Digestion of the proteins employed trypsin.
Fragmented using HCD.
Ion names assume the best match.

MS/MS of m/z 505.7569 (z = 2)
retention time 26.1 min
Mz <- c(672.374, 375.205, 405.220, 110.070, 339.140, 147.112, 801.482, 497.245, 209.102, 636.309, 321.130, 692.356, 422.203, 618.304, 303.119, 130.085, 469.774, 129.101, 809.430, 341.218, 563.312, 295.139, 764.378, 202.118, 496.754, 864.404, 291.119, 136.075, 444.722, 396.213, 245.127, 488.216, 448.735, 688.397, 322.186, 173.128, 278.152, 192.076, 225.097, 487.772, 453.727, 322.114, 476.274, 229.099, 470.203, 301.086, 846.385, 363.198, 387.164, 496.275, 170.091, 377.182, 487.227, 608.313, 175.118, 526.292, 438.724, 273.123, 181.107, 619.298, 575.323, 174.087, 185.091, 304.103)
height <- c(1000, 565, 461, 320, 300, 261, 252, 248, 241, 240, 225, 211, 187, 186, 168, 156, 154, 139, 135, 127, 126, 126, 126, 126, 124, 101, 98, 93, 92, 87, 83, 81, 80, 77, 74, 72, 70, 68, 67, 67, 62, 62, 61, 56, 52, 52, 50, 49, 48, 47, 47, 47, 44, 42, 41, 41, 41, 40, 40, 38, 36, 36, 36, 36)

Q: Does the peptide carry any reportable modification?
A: No, there is none to report.

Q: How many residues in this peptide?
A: It contains 9 residues.

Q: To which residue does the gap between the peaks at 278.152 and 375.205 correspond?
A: The observed gap, 97.053, agrees with the residue mass of proline (P), 97.053.

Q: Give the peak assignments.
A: 147.112 y1 +K; 278.152 y2 +M; 375.205 y3 +P; 575.323 y5 +SI; 672.374 y6 +P; 809.430 y7 +H; 405.220 y7 2+; 448.735 y8 2+ +S; 339.140 b3 +NSH; 636.309 b6 +PSI; 864.404 b8 +PM; 129.101 y1-H2O; 130.085 y1-NH3; 396.213 y7-H2O 2+; 321.130 b3-H2O; 322.114 b3-NH3; 618.304 b6-H2O; 846.385 b8-H2O; 174.087 a2; 608.313 a6; 496.754 prec-H2O 2+; 497.245 prec-NH3 2+; 185.091 int(PS); 225.097 int(SH); 229.099 int(PM); 110.070 imm. H

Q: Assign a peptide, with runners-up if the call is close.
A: NSHPSIPMK - confident